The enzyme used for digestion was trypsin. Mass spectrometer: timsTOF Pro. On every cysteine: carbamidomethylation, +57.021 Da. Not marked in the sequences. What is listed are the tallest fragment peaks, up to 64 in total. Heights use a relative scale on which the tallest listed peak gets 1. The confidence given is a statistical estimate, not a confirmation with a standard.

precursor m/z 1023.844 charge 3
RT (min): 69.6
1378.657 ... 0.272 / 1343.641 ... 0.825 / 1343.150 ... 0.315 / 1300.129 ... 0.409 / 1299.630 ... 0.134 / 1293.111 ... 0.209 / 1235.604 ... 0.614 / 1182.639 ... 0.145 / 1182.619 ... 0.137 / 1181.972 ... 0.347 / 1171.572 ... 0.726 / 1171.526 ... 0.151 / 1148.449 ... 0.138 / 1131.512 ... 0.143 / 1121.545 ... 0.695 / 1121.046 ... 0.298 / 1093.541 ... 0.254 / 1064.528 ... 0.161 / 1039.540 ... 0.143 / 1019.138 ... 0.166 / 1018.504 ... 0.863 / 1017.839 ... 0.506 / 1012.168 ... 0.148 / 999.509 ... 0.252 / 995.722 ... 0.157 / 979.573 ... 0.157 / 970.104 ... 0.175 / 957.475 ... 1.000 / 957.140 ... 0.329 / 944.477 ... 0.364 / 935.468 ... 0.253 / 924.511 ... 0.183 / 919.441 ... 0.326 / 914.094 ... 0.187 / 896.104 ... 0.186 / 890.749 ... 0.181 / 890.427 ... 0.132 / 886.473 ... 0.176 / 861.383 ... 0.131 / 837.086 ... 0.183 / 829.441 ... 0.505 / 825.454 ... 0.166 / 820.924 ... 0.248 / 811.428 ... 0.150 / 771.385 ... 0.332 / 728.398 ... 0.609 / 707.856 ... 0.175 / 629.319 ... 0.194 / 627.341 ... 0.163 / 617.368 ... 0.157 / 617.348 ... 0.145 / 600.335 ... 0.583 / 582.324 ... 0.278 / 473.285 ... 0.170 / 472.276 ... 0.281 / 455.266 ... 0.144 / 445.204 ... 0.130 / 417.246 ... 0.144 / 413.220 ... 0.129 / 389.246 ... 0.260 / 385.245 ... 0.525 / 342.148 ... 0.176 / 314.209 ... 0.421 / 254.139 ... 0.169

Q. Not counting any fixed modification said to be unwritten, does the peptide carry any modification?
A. Yes. Reportable: deamidation on N25.

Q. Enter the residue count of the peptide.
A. The peptide is 28 residues long.

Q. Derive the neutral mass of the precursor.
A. In daltons, 3068.510, from (m/z − 1.00728) × 3.

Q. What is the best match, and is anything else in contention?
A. SLIASQQTGGEQTQVQCTLDVHAIN[Deamidated]ELK
Reliability: 0.95

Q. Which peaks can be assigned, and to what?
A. 389.246 = y3; 617.348 = y5; 825.454 = y7; 413.220 = y7^2; 924.511 = y8; 1039.540 = y9; 627.341 = y11^2; 771.385 = y13^2; 820.924 = y14^2; 935.468 = y16^2; 999.509 = y17^2; 1121.046 = y20^2; 1171.572 = y21^2; 1235.604 = y22^2; 1299.630 = y23^2; 1343.150 = y24^2; 1378.657 = y25^2; 919.441 = y25^3; 957.140 = y26^3; 314.209 = b3; 385.245 = b4; 472.276 = b5; 600.335 = b6; 728.398 = b7; 829.441 = b8; 886.473 = b9; 582.324 = b6-H2O; 811.428 = b8-H2O; 1017.839 = prec-H2O^3; 445.204 = int SQQT; 957.475 = y26^3 isotope; 1121.545 = y20^2 isotope; 1343.641 = y24^2 isotope